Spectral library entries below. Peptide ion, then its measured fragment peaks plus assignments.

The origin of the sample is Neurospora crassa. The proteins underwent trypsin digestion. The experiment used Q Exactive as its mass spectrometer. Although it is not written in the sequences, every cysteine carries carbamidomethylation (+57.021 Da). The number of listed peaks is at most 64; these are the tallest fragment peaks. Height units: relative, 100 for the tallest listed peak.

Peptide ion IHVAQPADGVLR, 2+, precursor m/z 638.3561
101.072 (4.0) immonium Q
110.072 (26.2) immonium H
115.087 (3.8)
120.081 (70.5)
129.103 (22.5)
133.043 (13.3)
136.076 (100.0)
147.077 (9.7)
147.113 (8.5)
158.093 (6.2) y(1)-NH3+
159.077 (12.0)
165.103 (9.1)
166.061 (35.0)
175.072 (3.8)
175.120 (43.1) y(1)+
181.098 (20.7)
186.088 (7.6)
209.140 (10.4)
218.060 (6.5)
219.149 (28.9)
223.108 (3.9)
223.155 (11.5) a(2)+
230.114 (8.0)
234.124 (28.8)
237.137 (11.9)
247.144 (17.6)
251.151 (84.6) b(2)+
261.125 (11.2)
283.141 (11.5)
288.203 (9.7) y(2)+
290.162 (6.1)
308.172 (3.8) internal HVA
310.178 (6.5)
320.126 (14.7)
324.105 (4.6)
336.168 (3.8)
350.220 (29.5) b(3)+
374.211 (5.5)
416.299 (13.7)
421.256 (6.4) b(4)+
444.294 (47.9) y(4)+
517.263 (34.4)
542.343 (13.6)
564.311 (12.5)
581.822 (4.0) y(11)++
602.325 (3.4)
619.359 (45.5)
720.402 (8.0)
727.411 (37.5) y(7)+
732.372 (8.9)
733.394 (6.7)
759.413 (7.0)
777.426 (44.3)
803.390 (3.7)
818.956 (8.1)
838.435 (8.7)
845.475 (7.3)
855.464 (7.5) y(8)+
917.426 (6.7)
926.507 (45.7) y(9)+
937.455 (29.0)
1025.575 (39.7) y(10)+
1030.548 (12.9)
1100.517 (7.8)
Estimated probability: 0.90

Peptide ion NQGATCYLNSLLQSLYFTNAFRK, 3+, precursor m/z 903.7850
101.072 (12.7) immonium Q
110.072 (30.0)
115.051 (13.6)
120.081 (35.4) immonium F
129.103 (30.7) y(1)-H2O+
132.077 (65.2)
136.076 (45.6) immonium Y
147.113 (9.8) y(1)+
159.092 (13.5)
171.113 (7.9)
173.129 (13.5)
175.120 (17.8)
181.062 (7.2)
184.074 (99.2)
197.128 (6.9)
198.088 (10.4)
199.181 (7.1)
201.123 (13.5)
202.083 (9.8)
203.118 (10.7)
209.056 (19.5)
215.139 (11.2)
216.099 (7.0)
223.109 (6.7)
226.083 (52.8) b(2)-NH3+
226.156 (10.1)
228.135 (9.2)
230.114 (7.2) internal GAT
242.151 (9.6)
243.110 (62.9) b(2)+
251.125 (14.5)
262.087 (12.8)
279.117 (36.5)
283.104 (16.4) b(3)-NH3+
284.126 (12.8)
296.105 (12.4)
297.157 (8.1) internal LNS-H2O
300.131 (24.2) b(3)+
311.172 (10.6)
315.168 (13.8) internal LNS
324.101 (8.1)
334.141 (6.8)
378.185 (14.7)
398.209 (7.9)
425.148 (9.8) internal TCY
437.182 (10.0)
450.281 (8.3) y(3)+
482.310 (100.0)
521.317 (7.8) y(4)+
608.315 (7.4)
635.364 (10.4) y(5)+
736.413 (32.0) y(6)+
866.445 (6.6) y(7)-NH3+
883.482 (41.4) y(7)+
918.453 (11.0)
1046.550 (40.4) y(8)+
1048.528 (7.9)
1065.531 (9.2)
1159.631 (12.7) y(9)+
1160.617 (7.3)
1246.658 (38.9) y(10)+
1374.719 (26.9) y(11)+
1487.809 (15.4) y(12)+
1488.789 (10.2)
Estimated probability: 0.99

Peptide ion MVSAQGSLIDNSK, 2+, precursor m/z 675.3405
101.072 (15.6) immonium Q
104.054 (30.1) immonium M
110.072 (13.8)
120.082 (3.5)
129.103 (38.1) y(1)-H2O+
130.087 (9.9) y(1)-NH3+
131.082 (10.2) internal SA-CO
131.118 (3.6)
136.076 (4.2)
147.113 (25.2) y(1)+
158.100 (35.3)
159.077 (8.4) internal SA
175.119 (11.2)
187.108 (4.5) internal VS
187.144 (10.9)
199.181 (3.9) internal LI-CO
200.103 (8.8) internal AQ
201.124 (4.6) internal SL
203.122 (100.0) a(2)+
213.160 (7.9)
215.140 (8.2)
218.150 (4.0)
227.176 (3.5) internal LI
231.099 (4.2)
231.117 (35.3) b(2)+
234.145 (11.5) y(2)+
245.130 (9.8)
255.146 (3.8)
257.140 (4.4)
258.145 (4.7) internal VSA
260.107 (3.7)
260.198 (8.7)
285.134 (12.3)
286.123 (4.4)
287.135 (4.9) internal SAQ
294.182 (4.2)
300.139 (13.6) b(3)-H2O+
304.132 (14.9)
312.155 (4.0)
312.229 (4.5)
318.148 (10.9) b(3)+
330.168 (3.4)
341.183 (3.3)
344.181 (10.1)
348.189 (16.5) y(3)+
369.175 (3.6)
371.173 (3.4) b(4)-H2O+
389.224 (3.3)
391.235 (21.8)
399.208 (14.5)
417.216 (9.1) y(8)++
463.216 (32.4) y(4)+
474.334 (3.4)
504.309 (7.8)
526.266 (4.2)
576.303 (15.8) y(5)+
657.340 (3.7)
689.384 (9.4) y(6)+
776.422 (3.9) y(7)+
833.439 (28.3) y(8)+
944.461 (13.4) y(9)-NH3+
961.488 (8.6) y(9)+
1032.521 (4.5) y(10)+
1119.550 (13.0)
Estimated probability: 0.99